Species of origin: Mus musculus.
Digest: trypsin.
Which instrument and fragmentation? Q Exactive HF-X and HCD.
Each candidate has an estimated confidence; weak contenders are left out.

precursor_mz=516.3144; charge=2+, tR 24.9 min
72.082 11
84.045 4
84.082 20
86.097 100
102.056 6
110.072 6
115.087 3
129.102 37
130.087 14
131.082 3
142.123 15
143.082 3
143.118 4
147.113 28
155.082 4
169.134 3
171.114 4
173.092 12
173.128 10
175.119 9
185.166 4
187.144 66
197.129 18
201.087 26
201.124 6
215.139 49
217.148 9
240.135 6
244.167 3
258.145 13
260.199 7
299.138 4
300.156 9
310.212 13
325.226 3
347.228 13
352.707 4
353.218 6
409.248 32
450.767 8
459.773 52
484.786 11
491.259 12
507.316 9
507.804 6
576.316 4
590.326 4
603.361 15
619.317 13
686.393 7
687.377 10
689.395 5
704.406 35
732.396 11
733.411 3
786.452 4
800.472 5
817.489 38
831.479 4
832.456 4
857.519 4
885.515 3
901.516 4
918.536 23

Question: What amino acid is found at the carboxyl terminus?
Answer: That is lysine (K).

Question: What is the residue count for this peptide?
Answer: 9 amino acid residues.

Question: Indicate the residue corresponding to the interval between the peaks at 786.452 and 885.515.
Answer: Gap: 99.063 | Match: valine (V) | Residue mass: 99.068

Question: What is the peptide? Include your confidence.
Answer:
* ITLTSRNVK [0.99]

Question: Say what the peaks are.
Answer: 147.113 = y1 +K, 603.361 = y5, 704.406 = y6 +T, 352.707 = y6^2, 817.489 = y7 +L, 409.248 = y7^2, 918.536 = y8 +T, 459.773 = y8^2, 215.139 = b2 +IT, 786.452 = b7, 885.515 = b8 +V, 129.102 = y1-H2O, 130.087 = y1-NH3, 686.393 = y6-H2O, 687.377 = y6-NH3, 901.516 = y8-NH3, 450.767 = y8-H2O^2, 197.129 = b2-H2O, 310.212 = b3-H2O, 187.144 = a2, 857.519 = a8, 507.804 = prec-NH3^2, 72.082 = Imm-V, 84.082 = Imm-K-NH3, 86.097 = Imm-L/I

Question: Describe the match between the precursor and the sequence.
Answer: The computed m/z is 516.3140; the error is therefore +0.7 ppm.